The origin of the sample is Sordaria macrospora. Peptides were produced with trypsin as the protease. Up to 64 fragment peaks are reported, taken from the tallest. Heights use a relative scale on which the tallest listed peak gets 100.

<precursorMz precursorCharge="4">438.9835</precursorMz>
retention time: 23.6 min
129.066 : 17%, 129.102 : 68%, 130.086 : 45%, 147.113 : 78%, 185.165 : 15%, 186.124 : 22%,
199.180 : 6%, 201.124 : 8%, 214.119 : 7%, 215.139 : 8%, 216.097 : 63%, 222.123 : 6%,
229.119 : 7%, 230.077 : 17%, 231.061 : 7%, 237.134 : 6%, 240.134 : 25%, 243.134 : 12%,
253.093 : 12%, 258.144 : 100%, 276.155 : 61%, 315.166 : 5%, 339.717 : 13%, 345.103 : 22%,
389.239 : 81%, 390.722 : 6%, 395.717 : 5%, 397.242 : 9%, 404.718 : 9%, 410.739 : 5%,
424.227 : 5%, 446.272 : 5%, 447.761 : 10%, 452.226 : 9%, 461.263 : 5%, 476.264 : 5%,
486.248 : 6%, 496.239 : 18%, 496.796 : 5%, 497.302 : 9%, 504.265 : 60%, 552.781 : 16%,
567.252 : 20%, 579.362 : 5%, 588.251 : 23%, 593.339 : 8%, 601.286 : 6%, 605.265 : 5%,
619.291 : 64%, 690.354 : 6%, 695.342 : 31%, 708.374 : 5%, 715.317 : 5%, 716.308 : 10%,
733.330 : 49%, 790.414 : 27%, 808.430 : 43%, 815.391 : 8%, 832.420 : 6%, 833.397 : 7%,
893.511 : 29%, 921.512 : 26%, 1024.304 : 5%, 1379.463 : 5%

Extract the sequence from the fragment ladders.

Taking the precursor at m/z 438.9835 with its charge of 4+, we get a neutral mass of 1751.905 Da.

Here is the y series, read from the C-terminus and starting from water plus a proton (19.018):
y1 147.113: +128.095 = K
y2 276.155: +129.042 = E
y3 389.239: +113.084 = L/I
y4 504.265: +115.026 = D
y5 619.291: +115.026 = D
y6 733.330: +114.039 = N
From the final y ion to the whole peptide (MH+): 1019.58 = a stretch that the mass alone does not identify

b series, N-terminal residue first, counted from a proton (1.007):
b2 216.097: +215.090 = a gap consistent with N + T, or Q + S
b3 315.166: +99.069 = V
b4 452.226: +137.060 = H
b5 567.252: +115.026 = D
b6 695.342: +128.090 = K
b7 808.430: +113.088 = L/I
b8 921.512: +113.082 = L/I

Across the two ladders, b 921.512 to the complement of y 733.330: 99.08 = V

These singly charged ions give only part of the sequence: <215.090>VHDKLLVNDDLEK. Mass does not tell L from I, so L stands for either.

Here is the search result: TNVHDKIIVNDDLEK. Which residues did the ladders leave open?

The gap of 215.090 is TN, calculated 215.091.
Total: 1751.905 Da calculated, 1751.905 Da from the precursor.

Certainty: confident
Peaks accounted for:
| m/z | ion |
|---|---|
| 258.144 | y2-H2O |
| 389.239 | y3 |
| 147.113 | y1 |
| 129.102 | y1-H2O |
| 619.291 | y5 |
| 216.097 | b2 |
| 276.155 | y2 |
| 504.265 | y4 |
| 733.330 | y6 |
| 130.086 | y1-NH3 |
| 808.430 | b7 |
| 695.342 | b6 |
| 790.414 | b7-H2O |
| 921.512 | b8 |
| 186.124 | int NV-CO |
| 345.103 | int NDD |
| 567.252 | b5 |
| 230.077 | int ND |
| 253.093 | int HD |
| 243.134 | int LE |
| 716.308 | y6-NH3 |
| 404.718 | b7++ |
| 452.226 | b4 |
| 201.124 | int DL-CO |
| 215.139 | int LE-CO |
| 229.119 | int DL |
| 231.061 | int DD |
| 214.119 | int NV |
| 601.286 | y5-H2O |
| 237.134 | int VH |
| 315.166 | b3 |
| 715.317 | y6-H2O |
| 395.717 | b7-H2O++ |
| 461.263 | b8++ |
| 424.227 | a4 |